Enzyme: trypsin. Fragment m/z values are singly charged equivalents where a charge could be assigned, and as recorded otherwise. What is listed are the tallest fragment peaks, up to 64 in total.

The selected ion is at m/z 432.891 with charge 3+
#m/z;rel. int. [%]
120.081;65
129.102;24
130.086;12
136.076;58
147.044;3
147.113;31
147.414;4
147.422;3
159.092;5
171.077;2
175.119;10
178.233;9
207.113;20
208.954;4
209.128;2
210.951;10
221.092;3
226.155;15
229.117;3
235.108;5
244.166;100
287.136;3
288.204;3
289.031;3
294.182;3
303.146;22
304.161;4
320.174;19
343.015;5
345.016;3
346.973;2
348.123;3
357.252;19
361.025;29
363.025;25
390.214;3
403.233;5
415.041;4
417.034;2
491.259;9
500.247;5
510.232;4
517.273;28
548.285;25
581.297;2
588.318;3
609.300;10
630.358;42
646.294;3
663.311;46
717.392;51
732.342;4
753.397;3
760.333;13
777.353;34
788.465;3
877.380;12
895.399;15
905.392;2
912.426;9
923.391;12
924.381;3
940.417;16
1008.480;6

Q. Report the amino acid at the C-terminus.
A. The residue is lysine (K).

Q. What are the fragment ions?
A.
y1 +K: 147.113
y2 +P: 244.166
y3 +I: 357.252
b2 +YR: 320.174
b4 +LD: 548.285
b5 +D: 663.311
b6 +N: 777.353
b7 +Y: 940.417
y1-H2O: 129.102
y1-NH3: 130.086
y2-H2O: 226.155
b2-NH3: 303.146
b6-NH3: 760.333
b7-NH3: 923.391
a7: 912.426
internal LD: 229.117
internal RLDD: 500.247
Y immonium: 136.076

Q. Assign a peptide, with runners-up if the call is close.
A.
1. YRLDDNYIPK	high

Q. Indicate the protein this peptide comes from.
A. Phosphorylated adapter RNA export protein (LOC113505222, A0A7E5WS54, Trichoplusia ni), residues 135 to 144.

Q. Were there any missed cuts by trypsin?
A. 1, C-terminal to R2.